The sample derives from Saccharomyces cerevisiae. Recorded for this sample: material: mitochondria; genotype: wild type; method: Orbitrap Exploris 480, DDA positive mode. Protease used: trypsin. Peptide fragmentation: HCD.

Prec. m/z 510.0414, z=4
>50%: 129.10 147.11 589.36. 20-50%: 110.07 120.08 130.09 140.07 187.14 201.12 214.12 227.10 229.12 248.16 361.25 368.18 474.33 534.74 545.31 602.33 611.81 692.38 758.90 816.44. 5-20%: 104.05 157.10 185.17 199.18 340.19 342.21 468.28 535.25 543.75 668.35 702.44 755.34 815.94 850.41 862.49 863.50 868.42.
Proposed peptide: MVHWNSIKPEIIDLLTK
Confidence in the match: 0.90
Formula: C94H153N23O25S; Explained intensity: 52%; Bonds covered: 10 of 16; Species: Saccharomyces cerevisiae; Observed mass: 2036.136 Da
Fragment annotation: 147.11 = y1+, 248.16 = y2+, 361.25 = y3+, 474.33 = y4+, 589.36 = y5+, 702.44 = y6+, 368.18 = b3+, 755.34 = b6+, 868.42 = b7+, 611.81 = b10++, 668.35 = b11++, 129.10 = y1-H2O+, 130.09 = y1-NH3+, 850.41 = b7-H2O+, 340.19 = internal PEI, 342.21 = internal IID, 104.05 = immonium M, 110.07 = immonium H